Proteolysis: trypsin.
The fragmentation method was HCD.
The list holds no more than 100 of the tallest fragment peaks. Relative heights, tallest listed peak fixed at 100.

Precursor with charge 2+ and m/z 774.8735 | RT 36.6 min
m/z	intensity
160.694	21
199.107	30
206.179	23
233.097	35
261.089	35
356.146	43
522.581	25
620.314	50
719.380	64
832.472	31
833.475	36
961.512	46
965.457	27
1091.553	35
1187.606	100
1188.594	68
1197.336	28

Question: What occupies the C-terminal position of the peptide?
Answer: Phenylalanine, F.

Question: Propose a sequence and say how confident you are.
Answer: EMTPEEIVNSRPF (99%)

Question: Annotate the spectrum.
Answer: int TP 199.107, a(2) 233.097, b(2) 261.089, int PEE 356.146, y(5) 620.314, y(6) 719.380, y(7) 832.472, y(8) 961.512, y(10) 1187.606